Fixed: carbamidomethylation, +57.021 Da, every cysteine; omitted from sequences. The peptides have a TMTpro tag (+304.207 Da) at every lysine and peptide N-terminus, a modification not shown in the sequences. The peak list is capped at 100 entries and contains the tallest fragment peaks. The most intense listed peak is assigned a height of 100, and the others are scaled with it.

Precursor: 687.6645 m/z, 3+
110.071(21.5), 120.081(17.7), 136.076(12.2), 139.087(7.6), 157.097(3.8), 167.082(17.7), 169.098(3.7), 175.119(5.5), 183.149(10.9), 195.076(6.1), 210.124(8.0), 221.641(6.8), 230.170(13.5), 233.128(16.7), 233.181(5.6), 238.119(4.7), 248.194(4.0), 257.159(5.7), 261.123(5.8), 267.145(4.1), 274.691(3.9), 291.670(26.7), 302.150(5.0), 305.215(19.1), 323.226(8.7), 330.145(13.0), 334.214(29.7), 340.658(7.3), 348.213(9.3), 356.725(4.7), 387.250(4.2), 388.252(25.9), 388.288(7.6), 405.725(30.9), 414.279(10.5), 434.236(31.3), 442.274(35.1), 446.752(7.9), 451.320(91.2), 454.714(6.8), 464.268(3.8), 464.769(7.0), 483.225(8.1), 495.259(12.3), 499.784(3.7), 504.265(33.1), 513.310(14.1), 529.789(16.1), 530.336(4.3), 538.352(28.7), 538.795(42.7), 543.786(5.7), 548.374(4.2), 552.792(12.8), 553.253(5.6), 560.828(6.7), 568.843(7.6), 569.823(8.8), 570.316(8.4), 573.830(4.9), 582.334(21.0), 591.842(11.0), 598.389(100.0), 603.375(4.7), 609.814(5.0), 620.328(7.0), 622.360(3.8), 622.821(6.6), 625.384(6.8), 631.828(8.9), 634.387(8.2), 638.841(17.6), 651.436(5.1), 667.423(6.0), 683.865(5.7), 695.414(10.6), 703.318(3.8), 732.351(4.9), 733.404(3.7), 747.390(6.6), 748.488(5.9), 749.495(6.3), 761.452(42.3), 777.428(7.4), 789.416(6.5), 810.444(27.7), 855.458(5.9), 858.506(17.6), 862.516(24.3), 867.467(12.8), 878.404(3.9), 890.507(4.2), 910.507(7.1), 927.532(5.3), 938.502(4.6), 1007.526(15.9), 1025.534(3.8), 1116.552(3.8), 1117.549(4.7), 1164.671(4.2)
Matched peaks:
451.320,y1
598.389,y2
761.452,y3
858.506,y4
442.274,b1
221.641,b1²⁺
513.310,b2
257.159,b2²⁺
340.658,b3²⁺
454.714,b5²⁺
483.225,b6²⁺
927.532,y5-H3PO4
464.268,y5-H3PO4²⁺
499.784,y6-H3PO4²⁺
582.334,b3-H3PO4
291.670,b3-H3PO4²⁺
695.414,b4-H3PO4
348.213,b4-H3PO4²⁺
810.444,b5-H3PO4
405.725,b5-H3PO4²⁺
867.467,b6-H3PO4
434.236,b6-H3PO4²⁺
938.502,b7-H3PO4
553.253,b8-H3PO4²⁺
414.279,a1
233.128,internal PY-CO
261.123,internal PY
110.071,immonium H
120.081,immonium F
136.076,immonium Y
305.215,cleaved tag
Peptide matches:
1. HAS(+79.97)LDGAS(+79.97)PYFK 99%
Modifications: phosphorylation on S3 and phosphorylation on S8
Formula: C75[13C]14H137N17[15N]4O30P2
Monoisotopic mass: 2059.9667 Da
Explained intensity: 50%
Backbone bonds with an ion: 9 of 11
Measured neutral mass: 2059.972 Da
Residues the ladder does not order: L4-D5, A7-S8

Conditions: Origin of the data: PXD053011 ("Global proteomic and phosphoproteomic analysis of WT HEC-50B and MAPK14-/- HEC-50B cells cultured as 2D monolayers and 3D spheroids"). Species of origin: Homo sapiens. Protein digestion was performed with trypsin. Instrument used: Orbitrap Exploris 480. Fragmentation used: HCD.